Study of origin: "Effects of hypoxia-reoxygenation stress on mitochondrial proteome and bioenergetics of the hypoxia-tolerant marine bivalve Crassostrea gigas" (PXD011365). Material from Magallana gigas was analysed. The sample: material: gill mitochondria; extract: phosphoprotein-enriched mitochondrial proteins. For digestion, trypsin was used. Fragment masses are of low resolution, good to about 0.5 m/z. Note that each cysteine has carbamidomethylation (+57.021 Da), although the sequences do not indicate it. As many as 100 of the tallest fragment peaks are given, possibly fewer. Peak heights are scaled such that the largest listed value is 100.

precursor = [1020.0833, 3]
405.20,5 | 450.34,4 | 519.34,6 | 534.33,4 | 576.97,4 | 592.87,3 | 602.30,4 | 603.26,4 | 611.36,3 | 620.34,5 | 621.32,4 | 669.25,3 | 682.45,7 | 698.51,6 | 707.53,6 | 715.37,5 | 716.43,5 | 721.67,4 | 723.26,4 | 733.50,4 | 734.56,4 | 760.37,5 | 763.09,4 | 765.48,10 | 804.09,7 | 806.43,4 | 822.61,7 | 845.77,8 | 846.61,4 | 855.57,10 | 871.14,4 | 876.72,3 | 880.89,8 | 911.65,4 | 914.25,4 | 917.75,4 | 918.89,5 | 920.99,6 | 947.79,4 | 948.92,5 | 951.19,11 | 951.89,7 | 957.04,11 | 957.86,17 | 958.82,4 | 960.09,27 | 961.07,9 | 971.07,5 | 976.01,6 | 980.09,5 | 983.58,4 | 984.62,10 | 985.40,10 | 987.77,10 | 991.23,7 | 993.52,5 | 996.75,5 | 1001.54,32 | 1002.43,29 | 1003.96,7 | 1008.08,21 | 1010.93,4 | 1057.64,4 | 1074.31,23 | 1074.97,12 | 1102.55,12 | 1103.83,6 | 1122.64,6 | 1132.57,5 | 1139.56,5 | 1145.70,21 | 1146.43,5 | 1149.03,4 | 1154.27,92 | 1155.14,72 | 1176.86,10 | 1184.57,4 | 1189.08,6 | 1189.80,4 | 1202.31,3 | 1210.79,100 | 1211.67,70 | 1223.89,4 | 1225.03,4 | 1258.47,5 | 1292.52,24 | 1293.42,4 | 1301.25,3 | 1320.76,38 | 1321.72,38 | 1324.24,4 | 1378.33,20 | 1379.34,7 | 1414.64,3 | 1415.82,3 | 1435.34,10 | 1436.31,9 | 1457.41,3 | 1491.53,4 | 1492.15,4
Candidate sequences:
* STNDGYICDICDDDQ[Deamidated]CSKEVYSEGVK, 90%
Elemental formula: C123H188N32O53S3 | Precursor mass error: +3.9 ppm | Bonds covered: 8 of 25 | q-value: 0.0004 | Residues the ladder does not order: S1-T2, N3-D4, D9-V20, S22-K26
Fragment ions:
ion	m/z
y5	519.34
y6	682.45
y18++	1074.31
y19++	1154.27
y20++	1210.79
y21++	1292.52
y22++	1320.76
y24++	1435.34
b20++	1189.08
y17-H2O++	1008.08
y19-H2O++	1145.70
y13++ or b13++	765.48
b23++ or y23++	1378.33